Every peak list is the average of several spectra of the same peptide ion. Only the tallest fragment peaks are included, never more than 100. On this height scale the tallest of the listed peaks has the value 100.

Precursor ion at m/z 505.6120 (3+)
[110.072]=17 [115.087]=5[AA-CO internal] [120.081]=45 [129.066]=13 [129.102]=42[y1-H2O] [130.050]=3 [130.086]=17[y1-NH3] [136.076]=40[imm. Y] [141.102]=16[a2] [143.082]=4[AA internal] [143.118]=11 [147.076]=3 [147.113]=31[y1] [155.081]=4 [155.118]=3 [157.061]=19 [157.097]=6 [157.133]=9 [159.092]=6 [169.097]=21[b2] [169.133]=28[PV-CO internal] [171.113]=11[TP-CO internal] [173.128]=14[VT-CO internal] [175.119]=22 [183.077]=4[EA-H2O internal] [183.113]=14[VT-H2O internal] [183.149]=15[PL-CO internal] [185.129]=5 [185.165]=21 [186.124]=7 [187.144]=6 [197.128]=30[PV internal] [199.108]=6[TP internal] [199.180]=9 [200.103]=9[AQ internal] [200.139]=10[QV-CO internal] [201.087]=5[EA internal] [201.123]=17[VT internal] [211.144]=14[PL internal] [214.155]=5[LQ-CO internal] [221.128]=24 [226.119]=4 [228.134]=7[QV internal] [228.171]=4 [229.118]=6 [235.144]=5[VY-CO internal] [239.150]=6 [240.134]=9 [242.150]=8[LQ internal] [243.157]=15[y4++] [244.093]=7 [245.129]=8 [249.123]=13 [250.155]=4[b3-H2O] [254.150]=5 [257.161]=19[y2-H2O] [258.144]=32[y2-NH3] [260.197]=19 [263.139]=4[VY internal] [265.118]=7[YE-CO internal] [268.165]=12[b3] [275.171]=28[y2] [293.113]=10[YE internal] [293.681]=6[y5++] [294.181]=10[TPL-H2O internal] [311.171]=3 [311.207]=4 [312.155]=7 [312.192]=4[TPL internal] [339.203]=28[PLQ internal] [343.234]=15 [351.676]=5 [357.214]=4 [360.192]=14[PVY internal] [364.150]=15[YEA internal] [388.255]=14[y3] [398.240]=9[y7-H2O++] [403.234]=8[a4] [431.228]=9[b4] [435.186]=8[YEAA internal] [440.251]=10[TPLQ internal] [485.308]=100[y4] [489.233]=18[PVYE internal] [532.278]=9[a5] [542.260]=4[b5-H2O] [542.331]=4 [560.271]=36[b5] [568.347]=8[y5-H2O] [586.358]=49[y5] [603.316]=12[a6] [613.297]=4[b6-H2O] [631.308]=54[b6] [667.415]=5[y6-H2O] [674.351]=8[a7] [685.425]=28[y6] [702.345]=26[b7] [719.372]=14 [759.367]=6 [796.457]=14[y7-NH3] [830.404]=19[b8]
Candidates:
1. APVYEAAQVTPLQK: very high
Molecular formula: C69H111N17O21
Matched intensity: 73%
Backbone bonds with an ion: 12 of 13
Protein match: L-threonine dehydratase biosynthetic IlvA (ilvA, P04968)
Residues whose order the peaks leave open: A1-P2

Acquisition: In terms of species, the sample is from Escherichia coli. Note that fragmentation was by HCD.